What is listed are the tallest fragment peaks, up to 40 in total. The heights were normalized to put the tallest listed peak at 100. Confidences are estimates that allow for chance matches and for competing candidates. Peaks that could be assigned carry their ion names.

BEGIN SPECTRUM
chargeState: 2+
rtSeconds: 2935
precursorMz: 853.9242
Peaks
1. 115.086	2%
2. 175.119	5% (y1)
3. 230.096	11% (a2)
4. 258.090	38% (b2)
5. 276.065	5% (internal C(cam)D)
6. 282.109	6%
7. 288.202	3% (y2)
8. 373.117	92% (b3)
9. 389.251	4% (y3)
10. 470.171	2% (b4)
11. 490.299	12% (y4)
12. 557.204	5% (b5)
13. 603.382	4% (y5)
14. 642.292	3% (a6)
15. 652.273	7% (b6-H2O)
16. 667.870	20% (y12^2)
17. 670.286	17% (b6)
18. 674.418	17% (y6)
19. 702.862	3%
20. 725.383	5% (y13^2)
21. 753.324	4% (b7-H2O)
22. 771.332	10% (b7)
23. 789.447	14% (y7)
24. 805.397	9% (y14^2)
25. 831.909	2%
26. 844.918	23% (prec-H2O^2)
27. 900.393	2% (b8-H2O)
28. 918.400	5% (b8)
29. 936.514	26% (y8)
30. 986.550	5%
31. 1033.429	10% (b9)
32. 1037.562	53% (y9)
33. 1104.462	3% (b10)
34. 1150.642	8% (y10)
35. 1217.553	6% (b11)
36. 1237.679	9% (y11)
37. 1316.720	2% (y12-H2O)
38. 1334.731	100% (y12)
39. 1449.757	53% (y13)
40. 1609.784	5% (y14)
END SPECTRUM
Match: PC(cam)DPSLTFDAITTLR, very high, 99%
Precursor mass error: -0.4 ppm; Explained intensity: 97%; Backbone bonds with an ion: 14 of 14; Precursor neutral mass: 1705.834 Da

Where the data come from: Recorded for this sample: run type: standard. The peptide ions were fragmented by HCD. These are synthetic peptides, not a digest.